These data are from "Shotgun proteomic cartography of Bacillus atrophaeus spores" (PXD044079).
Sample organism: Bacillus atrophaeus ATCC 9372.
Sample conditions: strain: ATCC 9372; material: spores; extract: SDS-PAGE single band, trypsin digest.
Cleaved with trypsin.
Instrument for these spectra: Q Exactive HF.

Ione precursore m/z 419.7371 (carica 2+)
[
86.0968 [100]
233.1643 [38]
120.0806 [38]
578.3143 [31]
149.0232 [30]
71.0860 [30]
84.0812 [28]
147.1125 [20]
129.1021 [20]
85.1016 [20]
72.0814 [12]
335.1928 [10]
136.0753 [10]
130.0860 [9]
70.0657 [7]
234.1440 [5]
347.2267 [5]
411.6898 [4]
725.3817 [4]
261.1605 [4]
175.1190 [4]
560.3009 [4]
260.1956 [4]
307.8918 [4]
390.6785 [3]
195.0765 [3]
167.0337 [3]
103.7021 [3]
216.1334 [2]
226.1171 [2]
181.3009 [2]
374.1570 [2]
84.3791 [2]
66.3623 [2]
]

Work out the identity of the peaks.
* 72.0814 = immonium V
* 84.0812 = immonium K-NH3
* 86.0968 = immonium L/I
* 120.0806 = immonium F
* 129.1021 = y1-H2O
* 130.0860 = y1-NH3
* 147.1125 = y1
* 216.1334 = y2-H2O
* 233.1643 = a2
* 234.1440 = y2
* 261.1605 = b2
* 335.1928 = y3
* 560.3009 = y6-H2O
* 578.3143 = y6
* 725.3817 = y7

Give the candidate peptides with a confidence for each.
LFGSVTSK (secure, 99%)

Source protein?
Large ribosomal subunit protein bL9 (rplI, A0ABM5M3A5), residues 89 to 96.

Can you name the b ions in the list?
b2.